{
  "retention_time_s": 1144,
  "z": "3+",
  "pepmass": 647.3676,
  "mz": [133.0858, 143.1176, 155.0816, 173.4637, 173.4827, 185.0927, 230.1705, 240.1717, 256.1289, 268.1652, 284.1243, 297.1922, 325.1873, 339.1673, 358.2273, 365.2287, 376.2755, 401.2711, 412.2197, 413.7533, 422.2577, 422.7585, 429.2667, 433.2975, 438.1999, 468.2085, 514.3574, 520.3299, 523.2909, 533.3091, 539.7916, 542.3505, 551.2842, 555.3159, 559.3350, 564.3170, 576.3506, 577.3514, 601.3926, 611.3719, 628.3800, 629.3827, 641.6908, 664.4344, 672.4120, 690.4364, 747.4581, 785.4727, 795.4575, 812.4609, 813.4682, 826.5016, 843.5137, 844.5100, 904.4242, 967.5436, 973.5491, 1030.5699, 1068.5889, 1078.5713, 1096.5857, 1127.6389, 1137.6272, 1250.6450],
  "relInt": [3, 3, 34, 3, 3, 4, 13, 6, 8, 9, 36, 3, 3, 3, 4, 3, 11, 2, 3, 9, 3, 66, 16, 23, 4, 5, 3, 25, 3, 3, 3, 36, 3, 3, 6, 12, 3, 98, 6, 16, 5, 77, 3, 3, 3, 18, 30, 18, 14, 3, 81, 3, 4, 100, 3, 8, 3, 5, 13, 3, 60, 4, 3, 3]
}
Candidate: (+229.16)-GAALSPSPGEPGLGSGK(+229.16)
Confidence in the match: 99%
PTMs: a TMT 6/10/11-plex tag on the N-terminus and a TMT 6/10/11-plex tag on K17 | Error: +1.5 ppm | Explained intensity: 92% | Backbone bonds with an ion: 14 of 16 | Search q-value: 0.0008 | Protein: Importin subunit alpha (CHLRE_02g094350v5, A0A2K3E1G3) | Taxon: Chlamydomonas reinhardtii | Neutral mass: 1939.081 Da | Order not fixed by the main ion series: G1-A2, P6-S7
Annotated peaks: int(PG) at 155.0816, int(SP) at 185.0927, whole tag at 230.1705, int(PGL) at 268.1652, int(PGE) at 284.1243, int(PGLG) at 325.1873, int(PSPG) at 339.1673, b(2) at 358.2273, y(6)-H2O^2 at 365.2287, y(1) at 376.2755, a(3) at 401.2711, int(PGLGS) at 412.2197, y(7)-H2O^2 at 413.7533, y(7)^2 at 422.7585, b(3) at 429.2667, y(2) at 433.2975, int(PGEPG) at 438.1999, int(PSPGE) at 468.2085, a(4) at 514.3574, y(3) at 520.3299, b(4) at 542.3505, int(PGEPGL) at 551.2842, y(10)-H2O^2 at 555.3159, y(4)-H2O at 559.3350, y(10)^2 at 564.3170, y(4) at 577.3514, b(5)-H2O at 611.3719, b(5) at 629.3827, precursor-NH3^3 at 641.6908, y(5) at 690.4364, y(6) at 747.4581, a(7) at 785.4727, b(7)-H2O at 795.4575, b(7) at 813.4682, y(7)-H2O at 826.5016, y(7) at 844.5100, b(9) at 967.5436, y(8) at 973.5491, y(9) at 1030.5699, a(10) at 1068.5889, b(10)-H2O at 1078.5713, b(10) at 1096.5857

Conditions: The sample material stems from Chlamydomonas reinhardtii. Sample details: material: extracellular vesicles from culture medium. The enzyme used for digestion was trypsin. Mass spectrometer Orbitrap Fusion, fragmentation HCD.